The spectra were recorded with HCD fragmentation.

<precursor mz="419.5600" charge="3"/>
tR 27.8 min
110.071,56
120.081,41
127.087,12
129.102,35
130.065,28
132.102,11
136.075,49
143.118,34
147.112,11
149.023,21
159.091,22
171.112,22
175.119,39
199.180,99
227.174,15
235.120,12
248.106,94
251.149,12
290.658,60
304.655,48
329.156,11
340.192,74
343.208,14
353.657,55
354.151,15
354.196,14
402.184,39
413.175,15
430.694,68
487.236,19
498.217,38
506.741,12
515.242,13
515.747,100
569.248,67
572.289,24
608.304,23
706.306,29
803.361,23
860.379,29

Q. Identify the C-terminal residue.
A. Arginine (R).

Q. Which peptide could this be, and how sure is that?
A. LLGLGPHAYC[Carbamidomethyl]R, probability 0.90

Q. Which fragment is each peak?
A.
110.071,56 [imm. H]
120.081,41 [?]
127.087,12 [?]
129.102,35 [?]
130.065,28 [?]
132.102,11 [?]
136.075,49 [imm. Y]
143.118,34 [int(LG-CO)]
147.112,11 [?]
149.023,21 [?]
159.091,22 [?]
171.112,22 [int(LG)]
175.119,39 [y1]
199.180,99 [a2]
227.174,15 [b2]
235.120,12 [int(PH)]
248.106,94 [?]
251.149,12 [?]
290.658,60 [?]
304.655,48 [?]
329.156,11 [?]
340.192,74 [?]
343.208,14 [?]
353.657,55 [y5++]
354.151,15 [?]
354.196,14 [?]
402.184,39 [y6++]
413.175,15 [?]
430.694,68 [y7++]
487.236,19 [y8++]
498.217,38 [y3]
506.741,12 [?]
515.242,13 [?]
515.747,100 [y9++]
569.248,67 [y4]
572.289,24 [y10++]
608.304,23 [?]
706.306,29 [y5]
803.361,23 [y6]
860.379,29 [y7]

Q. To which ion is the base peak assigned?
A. At m/z 515.747: y9++, corresponding to the last 9 residues (GLGPHAYCR), charge 2+.